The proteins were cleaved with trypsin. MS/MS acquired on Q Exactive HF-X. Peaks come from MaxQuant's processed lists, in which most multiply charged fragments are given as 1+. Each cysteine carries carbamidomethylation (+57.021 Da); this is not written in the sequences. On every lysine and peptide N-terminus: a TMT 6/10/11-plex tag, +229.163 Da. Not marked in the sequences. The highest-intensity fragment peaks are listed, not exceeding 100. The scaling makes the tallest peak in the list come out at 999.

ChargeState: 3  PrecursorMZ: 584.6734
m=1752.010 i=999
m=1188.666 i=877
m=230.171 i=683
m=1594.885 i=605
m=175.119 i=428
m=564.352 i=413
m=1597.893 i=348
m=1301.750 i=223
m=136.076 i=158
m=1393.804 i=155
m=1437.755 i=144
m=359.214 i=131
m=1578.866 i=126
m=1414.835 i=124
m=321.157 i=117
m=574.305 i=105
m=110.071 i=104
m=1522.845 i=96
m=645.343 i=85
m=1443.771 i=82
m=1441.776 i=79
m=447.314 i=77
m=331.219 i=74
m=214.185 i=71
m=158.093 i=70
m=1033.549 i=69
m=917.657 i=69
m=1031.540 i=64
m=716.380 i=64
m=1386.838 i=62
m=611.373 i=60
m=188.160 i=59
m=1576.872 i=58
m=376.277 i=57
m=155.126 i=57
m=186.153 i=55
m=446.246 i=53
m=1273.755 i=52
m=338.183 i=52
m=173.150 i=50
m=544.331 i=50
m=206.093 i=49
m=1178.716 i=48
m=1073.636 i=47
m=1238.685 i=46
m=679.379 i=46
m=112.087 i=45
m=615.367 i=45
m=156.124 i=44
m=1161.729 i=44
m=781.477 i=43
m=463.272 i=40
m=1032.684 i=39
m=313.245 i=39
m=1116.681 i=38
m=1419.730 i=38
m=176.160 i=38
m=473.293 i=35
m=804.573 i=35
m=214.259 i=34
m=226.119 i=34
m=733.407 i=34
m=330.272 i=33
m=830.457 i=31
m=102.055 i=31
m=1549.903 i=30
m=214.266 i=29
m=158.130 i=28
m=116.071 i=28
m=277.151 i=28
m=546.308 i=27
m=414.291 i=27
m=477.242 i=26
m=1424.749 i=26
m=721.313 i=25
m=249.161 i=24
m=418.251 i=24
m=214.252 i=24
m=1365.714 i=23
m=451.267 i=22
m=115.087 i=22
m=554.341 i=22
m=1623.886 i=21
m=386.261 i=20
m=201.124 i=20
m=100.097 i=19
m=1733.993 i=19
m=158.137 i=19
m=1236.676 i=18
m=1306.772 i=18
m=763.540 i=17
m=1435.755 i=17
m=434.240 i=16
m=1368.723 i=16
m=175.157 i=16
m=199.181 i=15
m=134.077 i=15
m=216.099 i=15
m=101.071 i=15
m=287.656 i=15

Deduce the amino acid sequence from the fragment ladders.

Precursor at m/z 584.6734 and 3+, hence neutral mass 1750.998 Da.

Reading from the C-terminal end, the y series starts at water plus a proton (19.018):
y1 175.119: +156.101 = R
y2 338.183: +163.064 = Y
y3 451.267: +113.084 = L/I
y4 564.352: +113.085 = L/I
y5 679.379: +115.027 = D
y 1178.716: +499.337 = a stretch of undetermined residues
y 1306.772: +128.056 = Q
y 1393.804: +87.032 = S
From the end of the y ladder to the whole peptide (MH+): 358.20 = E with the terminal +229.16

b ladder from the N-terminus, baseline proton = 1.007:
b1 359.214: +358.207 = E with the terminal +229.16
b2 446.246: +87.032 = S
b3 574.305: +128.059 = Q
b4 645.343: +71.038 = A
b5 716.380: +71.037 = A
b6 1073.636: +357.256 = K(+229.16)
b7 1188.666: +115.030 = D
b8 1301.750: +113.084 = L/I
b9 1414.835: +113.085 = L/I
From: last b ion; to: whole peptide (MH+ - H2O); difference: 319.16 = a gap, perhaps R + Y

The match is ESQAAKDLLYR (calculated mass 1750.998 Da). Telling L from I takes more than these masses.

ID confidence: 0.99
Fragment matches: {"101.071": "imm Q", "102.055": "imm E", "112.087": "imm R-NH3", "136.076": "imm Y", "158.093": "y1-NH3", "175.119": "y1", "230.171": "cleaved tag", "321.157": "y2-NH3", "331.219": "a1", "338.183": "y2", "359.214": "b1", "418.251": "a2", "434.240": "y3-NH3", "446.246": "b2", "451.267": "y3", "544.331": "int. AKD", "546.308": "a3", "554.341": "y7²⁺", "564.352": "y4", "574.305": "b3", "615.367": "int. AAKD", "645.343": "b4", "679.379": "y5", "716.380": "b5", "1073.636": "b6", "1178.716": "y8", "1188.666": "b7", "1273.755": "a8", "1301.750": "b8", "1306.772": "y9", "1386.838": "a9", "1393.804": "y10", "1414.835": "b9", "1752.010": "p"}